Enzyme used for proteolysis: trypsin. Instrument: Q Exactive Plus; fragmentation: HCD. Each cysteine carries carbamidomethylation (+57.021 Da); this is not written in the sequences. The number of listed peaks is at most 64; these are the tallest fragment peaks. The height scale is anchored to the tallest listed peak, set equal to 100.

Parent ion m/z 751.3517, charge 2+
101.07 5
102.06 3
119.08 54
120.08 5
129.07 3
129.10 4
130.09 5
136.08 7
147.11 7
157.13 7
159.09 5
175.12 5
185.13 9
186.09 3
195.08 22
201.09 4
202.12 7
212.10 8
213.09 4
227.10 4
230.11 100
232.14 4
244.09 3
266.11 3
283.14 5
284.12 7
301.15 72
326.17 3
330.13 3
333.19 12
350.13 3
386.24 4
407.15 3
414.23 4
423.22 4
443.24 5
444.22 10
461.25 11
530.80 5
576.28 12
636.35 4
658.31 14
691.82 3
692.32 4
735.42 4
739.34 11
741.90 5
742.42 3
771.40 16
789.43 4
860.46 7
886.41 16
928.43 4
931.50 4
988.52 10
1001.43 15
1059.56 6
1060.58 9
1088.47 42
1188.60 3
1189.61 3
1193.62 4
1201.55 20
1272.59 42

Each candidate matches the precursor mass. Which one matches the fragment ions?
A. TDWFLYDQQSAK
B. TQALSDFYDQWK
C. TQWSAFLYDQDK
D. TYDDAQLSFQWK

Option B. Compare the matched b and y ions: 1 for A, 13 for B, 4 for C and 3 for D.

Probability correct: 99%
Annotated peaks: Imm-Q 101.07, Imm-F 120.08, y1-H2O 129.10, y1-NH3 130.09, Imm-Y 136.08, y1 147.11, internal AL-CO 157.13, Imm-W 159.09, internal AL 185.13, a2 202.12, b2-H2O 212.10, b2-NH3 213.09, b2 230.11, internal DQ 244.09, b3-H2O 283.14, b3-NH3 284.12, b3 301.15, y2 333.19, internal SDF 350.13, a4 386.24, internal YDQ 407.15, b4 414.23, y3-H2O 443.24, y3-NH3 444.22, y3 461.25, y4 576.28, y11-H2O++ 691.82, y11-NH3++ 692.32, y5 739.34, y6 886.41, y7 1001.43, y8 1088.47, y9 1201.55, y10 1272.59